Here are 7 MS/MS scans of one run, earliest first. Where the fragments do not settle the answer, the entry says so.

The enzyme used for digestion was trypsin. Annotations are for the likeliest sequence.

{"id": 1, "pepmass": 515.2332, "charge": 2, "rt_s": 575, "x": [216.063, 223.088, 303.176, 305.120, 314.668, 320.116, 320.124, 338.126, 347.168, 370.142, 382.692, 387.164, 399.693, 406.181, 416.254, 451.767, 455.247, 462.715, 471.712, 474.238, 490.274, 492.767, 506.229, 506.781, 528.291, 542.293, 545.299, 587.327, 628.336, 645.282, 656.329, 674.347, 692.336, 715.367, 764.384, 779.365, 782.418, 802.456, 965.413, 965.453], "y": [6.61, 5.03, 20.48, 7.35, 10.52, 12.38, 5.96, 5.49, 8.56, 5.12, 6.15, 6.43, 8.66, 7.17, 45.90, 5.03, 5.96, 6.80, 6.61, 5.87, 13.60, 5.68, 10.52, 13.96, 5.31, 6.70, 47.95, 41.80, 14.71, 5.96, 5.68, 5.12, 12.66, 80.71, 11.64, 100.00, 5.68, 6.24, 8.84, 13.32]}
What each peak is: 303.176: y3, 416.254: y4, 545.299: y5, 692.336: y6, 779.365: y7, 471.712: y8++, 338.126: b3, 628.336: y6-CH4SO, 715.367: y7-CH4SO, 462.715: y8-H2O++, 320.124: b3-H2O, 506.229: p-H2O++
Rank 1: SYSM(ox)ELAGR
Probability correct: 99%

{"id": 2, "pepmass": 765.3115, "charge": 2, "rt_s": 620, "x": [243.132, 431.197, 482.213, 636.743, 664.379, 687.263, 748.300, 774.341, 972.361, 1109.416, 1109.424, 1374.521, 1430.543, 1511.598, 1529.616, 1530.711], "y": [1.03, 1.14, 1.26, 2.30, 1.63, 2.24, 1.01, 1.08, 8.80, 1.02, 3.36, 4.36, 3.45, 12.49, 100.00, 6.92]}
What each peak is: 482.213: y3, 972.361: y7, 1109.424: y8, 636.743: y9++, 687.263: y10++, 1430.543: y11, 774.341: b7, 1529.616: p
Rank 1: VGTYHTDC(cam)NC(cam)FR
Probability correct: 90%

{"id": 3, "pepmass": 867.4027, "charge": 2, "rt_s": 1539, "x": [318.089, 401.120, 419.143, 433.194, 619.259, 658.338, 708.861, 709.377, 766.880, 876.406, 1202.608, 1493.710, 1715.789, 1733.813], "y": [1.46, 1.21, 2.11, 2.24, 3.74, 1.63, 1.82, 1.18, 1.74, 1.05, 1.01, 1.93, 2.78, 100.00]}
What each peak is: 433.194: y3, 619.259: y5, 876.406: y7, 658.338: y11++, 708.861: y12++, 318.089: b3, 419.143: b4, 401.120: b4-H2O
Rank 1: SDDTLLNVEKGEEER
Probability correct: 90%

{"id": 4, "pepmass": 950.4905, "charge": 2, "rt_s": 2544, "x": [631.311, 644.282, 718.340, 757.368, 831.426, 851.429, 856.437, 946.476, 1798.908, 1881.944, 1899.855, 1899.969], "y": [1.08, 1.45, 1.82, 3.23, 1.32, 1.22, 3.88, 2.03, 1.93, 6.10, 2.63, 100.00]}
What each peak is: 631.311: y6, 718.340: y7, 831.426: y8, 851.429: y16++, 1798.908: y17, 644.282: b6, 757.368: b7, 856.437: b8, 1899.969: p
Rank 1: TPTTDQLVVNLSGGNQQK
Probability correct: 90%

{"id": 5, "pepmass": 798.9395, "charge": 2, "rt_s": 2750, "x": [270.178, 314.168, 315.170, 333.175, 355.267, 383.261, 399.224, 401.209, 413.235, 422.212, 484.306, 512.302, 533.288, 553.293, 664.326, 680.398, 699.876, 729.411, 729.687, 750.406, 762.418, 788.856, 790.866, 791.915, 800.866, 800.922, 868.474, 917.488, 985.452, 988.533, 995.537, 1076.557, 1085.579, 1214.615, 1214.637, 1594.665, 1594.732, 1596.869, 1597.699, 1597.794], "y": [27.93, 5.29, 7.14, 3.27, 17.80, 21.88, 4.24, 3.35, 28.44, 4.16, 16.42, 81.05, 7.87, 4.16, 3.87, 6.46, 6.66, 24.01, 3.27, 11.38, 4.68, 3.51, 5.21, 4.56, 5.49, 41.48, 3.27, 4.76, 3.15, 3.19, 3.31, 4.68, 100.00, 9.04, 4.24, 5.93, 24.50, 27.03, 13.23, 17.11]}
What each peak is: 333.175: y3, 533.288: y5, 729.411: y7, 917.488: y9, 988.533: y10, 1085.579: y11, 1214.637: y12, 383.261: b4, 512.302: b5, 680.398: b7, 868.474: b9, 315.170: y3-H2O, 355.267: a4, 1596.869: p, 270.178: internal-VAV, 399.224: internal-VAVE, 553.293: internal-PATSPV
Rank 1: IVAVEPATSPVLSEGK
Probability correct: 90%

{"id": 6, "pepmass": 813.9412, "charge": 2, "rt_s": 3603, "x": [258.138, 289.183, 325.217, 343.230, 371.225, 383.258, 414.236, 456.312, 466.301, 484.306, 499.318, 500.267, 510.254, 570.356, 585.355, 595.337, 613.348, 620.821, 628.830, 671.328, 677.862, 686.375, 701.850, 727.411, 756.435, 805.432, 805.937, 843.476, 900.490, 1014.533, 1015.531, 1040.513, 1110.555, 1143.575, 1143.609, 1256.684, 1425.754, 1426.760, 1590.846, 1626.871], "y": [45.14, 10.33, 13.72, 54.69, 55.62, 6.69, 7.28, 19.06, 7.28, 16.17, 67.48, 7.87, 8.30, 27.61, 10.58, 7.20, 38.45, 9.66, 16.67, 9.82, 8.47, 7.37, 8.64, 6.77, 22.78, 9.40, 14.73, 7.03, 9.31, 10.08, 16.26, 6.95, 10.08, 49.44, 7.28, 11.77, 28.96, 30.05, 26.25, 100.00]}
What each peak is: 289.183: y3, 499.318: y5, 570.356: y6, 756.435: y7, 843.476: y8, 900.490: y9, 1014.533: y10, 1143.575: y11, 1256.684: y12, 628.830: y12++, 1426.760: y14, 371.225: b4, 484.306: b5, 613.348: b6, 727.411: b7, 466.301: b5-H2O, 595.337: b6-H2O, 1040.513: b10-NH3, 1110.555: b11-H2O, 343.230: a4, 456.312: a5, 585.355: a6, 805.432: p-NH3++, 1626.871: p, 805.937: p-NH3++ 13C
Rank 1: TVGLIENGSWAPLAAK
Probability correct: 70%
Competing matches: TVGIIENGSWAPLAAK (confidence 25%)

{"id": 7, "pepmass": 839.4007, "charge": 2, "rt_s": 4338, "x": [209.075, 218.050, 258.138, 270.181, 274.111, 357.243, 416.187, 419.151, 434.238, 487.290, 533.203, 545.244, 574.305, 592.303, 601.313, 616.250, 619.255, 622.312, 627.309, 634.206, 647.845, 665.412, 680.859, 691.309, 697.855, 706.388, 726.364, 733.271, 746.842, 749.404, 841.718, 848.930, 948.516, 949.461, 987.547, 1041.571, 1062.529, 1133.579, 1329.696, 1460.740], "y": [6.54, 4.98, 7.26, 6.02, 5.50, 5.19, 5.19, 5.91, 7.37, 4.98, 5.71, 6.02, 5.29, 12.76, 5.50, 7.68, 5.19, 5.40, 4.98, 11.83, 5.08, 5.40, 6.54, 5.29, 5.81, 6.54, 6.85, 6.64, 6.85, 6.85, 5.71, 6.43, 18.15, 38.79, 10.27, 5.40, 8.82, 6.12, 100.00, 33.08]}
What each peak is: 434.238: y4, 592.303: y6, 949.461: y9, 1062.529: y10, 1133.579: y11, 1329.696: y13, 1460.740: y14, 616.250: b6, 574.305: y6-H2O
Rank 1: GC(cam)MPVALDELGTVMGK
Probability correct: 90%